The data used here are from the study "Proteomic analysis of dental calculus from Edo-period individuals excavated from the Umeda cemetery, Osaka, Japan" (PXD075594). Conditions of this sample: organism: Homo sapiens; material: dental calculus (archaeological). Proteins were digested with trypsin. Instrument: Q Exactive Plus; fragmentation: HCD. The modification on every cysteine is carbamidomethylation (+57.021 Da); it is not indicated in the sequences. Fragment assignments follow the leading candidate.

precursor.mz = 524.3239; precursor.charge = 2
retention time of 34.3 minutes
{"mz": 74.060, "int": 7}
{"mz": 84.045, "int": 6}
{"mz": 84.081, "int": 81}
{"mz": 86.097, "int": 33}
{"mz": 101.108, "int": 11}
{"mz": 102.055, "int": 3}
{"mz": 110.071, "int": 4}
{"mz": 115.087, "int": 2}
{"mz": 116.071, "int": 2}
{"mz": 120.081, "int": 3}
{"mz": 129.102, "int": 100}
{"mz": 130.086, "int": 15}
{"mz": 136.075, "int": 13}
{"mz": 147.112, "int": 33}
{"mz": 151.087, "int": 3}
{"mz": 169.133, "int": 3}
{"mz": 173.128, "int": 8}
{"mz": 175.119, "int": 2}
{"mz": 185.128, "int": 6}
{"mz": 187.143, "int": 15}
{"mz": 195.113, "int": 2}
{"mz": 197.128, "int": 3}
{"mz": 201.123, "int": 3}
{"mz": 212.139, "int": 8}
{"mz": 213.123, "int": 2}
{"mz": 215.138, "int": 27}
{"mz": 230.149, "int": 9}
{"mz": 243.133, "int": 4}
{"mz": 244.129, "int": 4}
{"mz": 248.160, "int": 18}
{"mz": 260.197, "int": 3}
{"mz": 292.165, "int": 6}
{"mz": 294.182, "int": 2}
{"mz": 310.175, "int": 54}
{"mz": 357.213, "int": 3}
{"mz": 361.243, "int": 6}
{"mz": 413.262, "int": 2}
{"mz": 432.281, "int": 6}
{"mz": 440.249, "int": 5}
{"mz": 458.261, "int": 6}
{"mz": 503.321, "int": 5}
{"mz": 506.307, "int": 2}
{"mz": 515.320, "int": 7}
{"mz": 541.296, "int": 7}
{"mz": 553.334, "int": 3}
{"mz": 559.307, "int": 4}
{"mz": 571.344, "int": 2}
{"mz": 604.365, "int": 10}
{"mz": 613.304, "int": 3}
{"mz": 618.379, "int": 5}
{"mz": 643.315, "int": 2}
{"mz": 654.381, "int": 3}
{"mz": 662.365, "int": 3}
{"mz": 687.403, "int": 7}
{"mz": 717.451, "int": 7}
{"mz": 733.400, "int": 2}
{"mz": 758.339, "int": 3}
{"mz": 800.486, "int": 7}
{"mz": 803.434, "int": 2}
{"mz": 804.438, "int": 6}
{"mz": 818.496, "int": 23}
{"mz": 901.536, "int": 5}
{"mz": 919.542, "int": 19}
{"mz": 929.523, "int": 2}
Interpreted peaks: y1 147.112 | y2 248.160 | y3 361.243 | y4 432.281 | y5 503.321 | y6 604.365 | y7 717.451 | y8 818.496 | y9 919.542 | b2 230.149 | b7 687.403 | b8 800.486 | b9 901.536 | y1-H2O 129.102 | y1-NH3 130.086 | b2-H2O 212.139 | b2-NH3 213.123 | a1 101.108 | prec-H2O++ 515.320 | int. TAA 244.129 | int. LTAA 357.213 | immonium T 74.060 | immonium K-NH3 84.081 | immonium L/I 86.097
Match: KTTLTAAITK
Confidence in the match: 99%
Modifications: none | Molecular formula: C46H86N12O15 | Calculated monoisotopic mass: 1046.6336 Da | Precursor error: -0.3 ppm | Matched intensity: 64% | Order not shown by the fragments: none